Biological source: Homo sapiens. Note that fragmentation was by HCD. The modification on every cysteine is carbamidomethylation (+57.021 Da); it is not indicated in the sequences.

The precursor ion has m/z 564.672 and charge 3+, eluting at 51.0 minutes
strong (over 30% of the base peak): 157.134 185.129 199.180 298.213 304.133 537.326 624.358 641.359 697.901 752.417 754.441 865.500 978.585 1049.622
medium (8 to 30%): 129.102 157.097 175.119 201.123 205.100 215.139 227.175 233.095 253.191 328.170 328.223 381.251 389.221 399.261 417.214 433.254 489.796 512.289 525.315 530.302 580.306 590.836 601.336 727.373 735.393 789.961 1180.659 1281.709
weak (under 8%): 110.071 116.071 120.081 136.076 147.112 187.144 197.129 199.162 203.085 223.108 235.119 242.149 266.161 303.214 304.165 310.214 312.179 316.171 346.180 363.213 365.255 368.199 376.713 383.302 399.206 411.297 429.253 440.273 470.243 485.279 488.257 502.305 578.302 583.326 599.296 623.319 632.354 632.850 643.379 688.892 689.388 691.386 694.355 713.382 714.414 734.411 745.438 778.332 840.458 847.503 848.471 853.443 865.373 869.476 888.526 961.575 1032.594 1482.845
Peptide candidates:
1. IALITMAILQSPHKR - almost certain, 99%
PTMs: none
Calculated monoisotopic mass: 1690.9916 Da
Precursor neutral mass: 1690.994 Da
Peak labels: y11^2+ (641.359), b2 (185.129), y7 (865.500), y6 (752.417), y5 (624.358), a2 (157.134), y12^2+ (697.901), y13^2+ (754.441), y8 (978.585), y9 (1049.622), b3 (298.213), internal TMA (304.133), y4 (537.326), internal LI-CO (199.180), y14^2+ (789.961), y9^2+ (525.315), internal ITMA (417.214), y10^2+ (590.836), y1 (175.119), internal TM (233.095), y10 (1180.659), internal TM-CO (205.100), internal LI (227.175), y11 (1281.709), y7^2+ (433.254), y6-NH3 (735.393), y8^2+ (489.796), internal IT (215.139), internal LIT (328.223), internal ITM-H2O (328.170), internal ALIT (399.261), internal MAI (316.171), internal LIT-H2O (310.214), y2 (303.214), b6 (643.379), a4 (383.302), y7-NH3 (848.471), internal IT-H2O (197.129), y11-NH3^2+ (632.850), y6-H2O (734.411), internal MA (203.085), imm(H) (110.071), y6^2+ (376.713), y13-H2O^2+ (745.438), y12-NH3^2+ (689.388), y3 (440.273), internal IT-CO (187.144), y11-H2O^2+ (632.354), y9-NH3 (1032.594), internal PHK (363.213), internal HK (266.161), y6-NH3^2+ (368.199), internal LQ (242.149), internal ITM (346.180), internal MAIL (429.253), b4 (411.297), internal PH (235.119), y12-H2O^2+ (688.892)